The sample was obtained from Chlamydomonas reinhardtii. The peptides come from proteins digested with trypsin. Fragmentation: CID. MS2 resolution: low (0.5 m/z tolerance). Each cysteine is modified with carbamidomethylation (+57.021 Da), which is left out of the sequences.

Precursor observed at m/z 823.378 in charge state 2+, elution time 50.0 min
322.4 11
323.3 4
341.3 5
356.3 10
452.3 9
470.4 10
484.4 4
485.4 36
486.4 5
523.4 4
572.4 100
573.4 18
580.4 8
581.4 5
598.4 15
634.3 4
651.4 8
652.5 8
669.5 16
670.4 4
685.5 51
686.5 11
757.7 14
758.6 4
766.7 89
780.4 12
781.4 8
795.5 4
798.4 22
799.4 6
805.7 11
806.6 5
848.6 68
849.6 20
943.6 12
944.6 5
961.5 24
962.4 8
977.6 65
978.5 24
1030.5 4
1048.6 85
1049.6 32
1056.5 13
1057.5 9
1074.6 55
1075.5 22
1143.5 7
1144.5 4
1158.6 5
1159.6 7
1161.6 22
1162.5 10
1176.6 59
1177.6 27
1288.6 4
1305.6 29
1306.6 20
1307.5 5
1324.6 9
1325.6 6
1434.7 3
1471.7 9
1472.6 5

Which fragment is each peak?
y2 +FR	322.4
y3 +Y	485.4
y4 +S	572.4
y5 +L	685.5
y6 +Y	848.6
y7 +E	977.6
y8 +A	1048.6
y9 +Q	1176.6
y10 +E	1305.6
y11 +E	1434.7
y12²⁺ +P	766.7
b4	341.3
b5 +E	470.4
b6 +Q	598.4
b7 +A	669.5
b8 +E	798.4
b9 +Y	961.5
b10 +L	1074.6
b11 +S	1161.6
b12 +Y	1324.6
b13 +F	1471.7
y8-H2O	1030.5
y9-H2O	1158.6
y9-NH3	1159.6
y10-NH3	1288.6
y12-H2O²⁺	757.7
b5-H2O	452.3
b6-H2O	580.4
b7-H2O	651.4
b7-NH3	652.5
b8-H2O	780.4
b10-H2O	1056.5
b11-H2O	1143.5
y3+i	486.4
y4+i	573.4
b7+i	670.4
y5+i	686.5
b8+i	799.4
y6+i	849.6
b9+i	962.4
y7+i	978.5
y8+i	1049.6
b10+i	1075.5
b11+i	1162.5
y9+i	1177.6
y10+i	1306.6
b12+i	1325.6
b13+i	1472.6

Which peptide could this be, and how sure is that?
GGPEEQAEYLSYFR - high

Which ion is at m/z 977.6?
At m/z 977.6 the ion is y7, which denotes the last 7 residues (EYLSYFR), charge 1+.

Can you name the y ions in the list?
y2, y3, y4, y5, y6, y7, y8, y9, y10, y11 and y12.

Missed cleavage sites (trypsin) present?
There are none.

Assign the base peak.
The peak at m/z 572.4 belongs to y4, i.e. the last 4 residues (SYFR), charge 1+.